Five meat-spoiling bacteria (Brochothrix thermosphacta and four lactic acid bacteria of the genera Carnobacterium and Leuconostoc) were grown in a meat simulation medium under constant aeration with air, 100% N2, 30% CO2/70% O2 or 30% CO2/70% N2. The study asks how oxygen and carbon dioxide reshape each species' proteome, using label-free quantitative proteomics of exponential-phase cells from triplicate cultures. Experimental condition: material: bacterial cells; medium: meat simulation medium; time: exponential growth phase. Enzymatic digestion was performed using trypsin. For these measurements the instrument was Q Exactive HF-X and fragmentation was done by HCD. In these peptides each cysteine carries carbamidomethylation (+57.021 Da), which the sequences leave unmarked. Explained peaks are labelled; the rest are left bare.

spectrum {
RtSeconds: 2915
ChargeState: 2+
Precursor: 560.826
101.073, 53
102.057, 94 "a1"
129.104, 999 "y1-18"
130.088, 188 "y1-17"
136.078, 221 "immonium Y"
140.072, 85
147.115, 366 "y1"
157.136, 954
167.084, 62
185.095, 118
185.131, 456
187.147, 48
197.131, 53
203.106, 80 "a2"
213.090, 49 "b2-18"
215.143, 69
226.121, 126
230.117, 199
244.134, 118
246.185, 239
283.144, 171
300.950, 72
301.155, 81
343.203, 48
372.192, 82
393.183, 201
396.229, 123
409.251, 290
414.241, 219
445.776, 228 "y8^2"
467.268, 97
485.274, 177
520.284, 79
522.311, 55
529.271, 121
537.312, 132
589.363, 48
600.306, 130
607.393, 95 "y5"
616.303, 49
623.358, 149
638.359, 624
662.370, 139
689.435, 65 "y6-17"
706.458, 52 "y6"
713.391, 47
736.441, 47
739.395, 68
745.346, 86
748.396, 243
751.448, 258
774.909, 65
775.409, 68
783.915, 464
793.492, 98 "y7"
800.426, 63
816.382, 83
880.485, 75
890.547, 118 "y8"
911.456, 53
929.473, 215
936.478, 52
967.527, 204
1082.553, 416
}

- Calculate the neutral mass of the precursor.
  Taking the proton mass 1.00728 off the m/z and then multiplying by 2 gives 1119.637 Da.

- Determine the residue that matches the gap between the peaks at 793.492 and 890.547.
  For a gap of 97.055, the match is proline (P), with residue mass 97.053.

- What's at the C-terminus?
  Lysine (K)

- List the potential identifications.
  ETPSVYLLAK
Estimated probability: 99%
Probable second peptide in the scan: LAGDKLDSEITQYVK (3+), giving 185.131 -> b2, 246.185 -> y2, 409.251 -> y3, 537.312 -> y4, 638.359 -> y5, 713.391 -> b7, 751.448 -> y6, 800.426 -> b8, 880.485 -> y7, 929.473 -> b9, 967.527 -> y8, 1082.553 -> y9